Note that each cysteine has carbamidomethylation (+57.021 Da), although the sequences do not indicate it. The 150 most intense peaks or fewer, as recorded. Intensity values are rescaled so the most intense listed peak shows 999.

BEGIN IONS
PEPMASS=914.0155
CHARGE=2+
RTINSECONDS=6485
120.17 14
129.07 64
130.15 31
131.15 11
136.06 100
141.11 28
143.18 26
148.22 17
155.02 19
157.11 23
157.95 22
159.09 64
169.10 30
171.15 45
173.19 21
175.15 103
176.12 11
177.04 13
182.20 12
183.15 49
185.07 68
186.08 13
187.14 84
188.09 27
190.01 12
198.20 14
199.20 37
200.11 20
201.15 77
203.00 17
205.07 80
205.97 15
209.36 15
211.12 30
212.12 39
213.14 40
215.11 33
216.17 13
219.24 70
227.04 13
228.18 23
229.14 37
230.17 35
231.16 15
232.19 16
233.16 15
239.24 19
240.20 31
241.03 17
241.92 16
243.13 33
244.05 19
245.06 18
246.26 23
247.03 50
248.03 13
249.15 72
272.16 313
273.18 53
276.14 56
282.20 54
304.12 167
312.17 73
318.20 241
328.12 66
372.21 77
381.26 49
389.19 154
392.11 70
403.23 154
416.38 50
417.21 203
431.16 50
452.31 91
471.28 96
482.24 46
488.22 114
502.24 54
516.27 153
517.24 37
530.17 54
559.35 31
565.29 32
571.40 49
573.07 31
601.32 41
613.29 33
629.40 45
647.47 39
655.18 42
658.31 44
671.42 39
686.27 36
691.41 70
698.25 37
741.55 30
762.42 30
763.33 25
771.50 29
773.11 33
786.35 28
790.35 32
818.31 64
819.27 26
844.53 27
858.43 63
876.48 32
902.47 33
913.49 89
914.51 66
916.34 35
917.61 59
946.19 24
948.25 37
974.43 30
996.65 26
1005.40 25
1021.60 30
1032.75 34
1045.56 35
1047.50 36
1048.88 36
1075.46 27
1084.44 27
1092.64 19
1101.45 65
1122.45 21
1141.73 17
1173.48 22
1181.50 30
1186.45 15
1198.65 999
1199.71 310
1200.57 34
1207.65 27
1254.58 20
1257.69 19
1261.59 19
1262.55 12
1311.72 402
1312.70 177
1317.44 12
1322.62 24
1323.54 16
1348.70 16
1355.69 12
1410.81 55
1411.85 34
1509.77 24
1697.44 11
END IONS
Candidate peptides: {"IGM[+15.9949]VVLPAIVYFVAYR": "very strong, 99%"}
Formula: C89H139N19O20S
Mass error: -0.0 ppm
Intensity explained: 40%
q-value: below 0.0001
Protein's organism: Mycolicibacterium smegmatis
Precursor neutral mass: 1826.016 Da
Order taken from the database: I1-G2, P7-I9, V10-Y15
Explained peaks:
ion	m/z
immonium Y	136.06
a2	143.18
y1-H2O	157.11
b2	171.15
y1	175.15
b3	318.20
a4	389.19
b4	417.21
a5	488.22
b5	516.27
b5 13C	517.24
a6	601.32
b6	629.40
y7	917.61
y10	1198.65
y10 13C	1199.71
y11	1311.72
y11 13C	1312.70
y12	1410.81
y12 13C	1411.85

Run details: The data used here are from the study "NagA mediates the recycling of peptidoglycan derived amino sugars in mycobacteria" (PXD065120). The sample was prepared from Mycolicibacterium smegmatis. Sample conditions: material: whole cells; medium: Middlebrook 7H9; time: mid-exponential phase (OD600 0.8); genotype: nagA deletion mutant. Protease for the digest: trypsin. Run on Orbitrap Fusion. Fragment masses are of low resolution, good to about 0.5 m/z.